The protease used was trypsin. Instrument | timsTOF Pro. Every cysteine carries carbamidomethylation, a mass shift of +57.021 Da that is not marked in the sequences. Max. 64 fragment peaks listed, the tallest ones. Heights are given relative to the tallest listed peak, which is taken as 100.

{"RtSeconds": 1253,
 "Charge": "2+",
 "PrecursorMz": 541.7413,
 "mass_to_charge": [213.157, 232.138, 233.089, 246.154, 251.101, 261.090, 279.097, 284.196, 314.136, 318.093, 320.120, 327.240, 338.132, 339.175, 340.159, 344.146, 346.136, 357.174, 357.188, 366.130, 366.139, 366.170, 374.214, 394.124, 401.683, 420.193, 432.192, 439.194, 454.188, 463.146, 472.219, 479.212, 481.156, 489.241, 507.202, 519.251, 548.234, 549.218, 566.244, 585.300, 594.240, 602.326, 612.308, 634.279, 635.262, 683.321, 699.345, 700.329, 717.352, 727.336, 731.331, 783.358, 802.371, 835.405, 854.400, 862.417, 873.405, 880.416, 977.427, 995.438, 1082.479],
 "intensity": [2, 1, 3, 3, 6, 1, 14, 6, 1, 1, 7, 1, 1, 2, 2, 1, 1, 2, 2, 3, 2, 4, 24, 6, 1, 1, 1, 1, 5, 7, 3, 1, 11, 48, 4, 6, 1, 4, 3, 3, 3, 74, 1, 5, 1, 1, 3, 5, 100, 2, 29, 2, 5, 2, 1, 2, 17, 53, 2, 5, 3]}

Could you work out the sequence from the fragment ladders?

With m/z 541.7413 and charge 2+, the precursor has a neutral mass of 1081.468 Da.

y series, read from the C-terminus, starting from water plus a proton (19.018):
y2 246.154: +227.136 = a gap consistent with A + R, or L/I + N, or Q + V
y3 374.214: +128.060 = Q
y4 489.241: +115.027 = D
y5 602.326: +113.085 = L/I
y6 717.352: +115.026 = D
y7 880.416: +163.064 = Y
y8 995.438: +115.022 = D
Step from the last y ion to MH+: 87.04 = S

Series: b; read from: N-terminus; start: a proton (1.007):
b(n) 366.130: +365.123 = an unassigned stretch
b(n) 481.156: +115.026 = D
b(n) 594.240: +113.084 = L/I

These steps get as far as SDYDLDQ[227.136], leaving the gaps open. L stands for leucine or isoleucine, which have the same mass.

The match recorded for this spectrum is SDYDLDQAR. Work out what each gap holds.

AR weighs 227.138, for the gap of 227.136.
The whole peptide comes to 1081.468 Da, against 1081.468 measured.

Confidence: near certain, 99%
Assignments: 246.154 [y2]; 374.214 [y3]; 489.241 [y4]; 602.326 [y5]; 717.352 [y6]; 880.416 [y7]; 995.438 [y8]; 366.130 [b3]; 481.156 [b4]; 594.240 [b5]; 357.188 [y3-NH3]; 472.219 [y4-NH3]; 585.300 [y5-NH3]; 699.345 [y6-H2O]; 700.329 [y6-NH3]; 977.427 [y8-H2O]; 463.146 [b4-H2O]; 338.132 [a3]; 566.244 [a5]; 1082.479 [precursor]; 251.101 [int(DY-CO)]; 279.097 [int(DY)]; 344.146 [int(DLD)]; 357.174 [int(LDQ)]; 394.124 [int(DYD)]